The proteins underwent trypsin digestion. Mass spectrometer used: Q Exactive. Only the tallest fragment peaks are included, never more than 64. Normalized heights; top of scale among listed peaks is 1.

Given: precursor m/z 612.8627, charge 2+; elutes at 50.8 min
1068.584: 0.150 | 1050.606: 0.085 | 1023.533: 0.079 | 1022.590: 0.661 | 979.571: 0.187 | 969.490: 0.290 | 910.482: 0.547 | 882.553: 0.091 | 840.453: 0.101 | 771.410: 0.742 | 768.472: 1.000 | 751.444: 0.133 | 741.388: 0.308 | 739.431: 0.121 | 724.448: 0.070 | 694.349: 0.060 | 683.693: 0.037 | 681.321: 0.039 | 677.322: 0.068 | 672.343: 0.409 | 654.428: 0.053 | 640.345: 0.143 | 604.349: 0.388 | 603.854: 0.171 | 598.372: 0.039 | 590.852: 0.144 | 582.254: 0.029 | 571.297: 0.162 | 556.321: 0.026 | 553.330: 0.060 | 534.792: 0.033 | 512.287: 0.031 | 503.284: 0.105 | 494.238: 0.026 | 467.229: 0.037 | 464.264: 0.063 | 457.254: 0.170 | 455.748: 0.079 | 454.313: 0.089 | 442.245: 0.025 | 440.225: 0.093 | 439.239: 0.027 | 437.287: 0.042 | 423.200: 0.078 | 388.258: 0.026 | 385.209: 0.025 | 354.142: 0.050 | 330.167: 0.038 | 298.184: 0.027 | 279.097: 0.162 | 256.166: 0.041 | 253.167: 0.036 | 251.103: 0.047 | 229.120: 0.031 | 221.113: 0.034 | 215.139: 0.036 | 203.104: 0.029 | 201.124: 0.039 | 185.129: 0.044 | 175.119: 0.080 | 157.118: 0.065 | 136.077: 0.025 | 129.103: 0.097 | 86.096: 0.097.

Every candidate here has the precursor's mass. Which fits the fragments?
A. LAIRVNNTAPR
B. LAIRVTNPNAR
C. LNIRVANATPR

B fits best. Counting the matched b and y ions gives 8 for A, 13 for B and 3 for C.

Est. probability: 99%
Peak assignments:
mz,ion
86.096,immonium L/I
175.119,y1
185.129,b2
201.124,int. VT
437.287,b4-NH3
439.239,y4-H2O
440.225,y4-NH3
454.313,b4
455.748,y8-NH3(2+)
457.254,y4
464.264,y8(2+)
512.287,y9-NH3(2+)
556.321,y10(2+)
571.297,y5
603.854,prec-H2O(2+)
604.349,prec-NH3(2+)
654.428,b6
672.343,y6
751.444,b7-NH3
768.472,b7
771.410,y7
910.482,y8-NH3
979.571,b9
1022.590,y9-H2O
1050.606,b10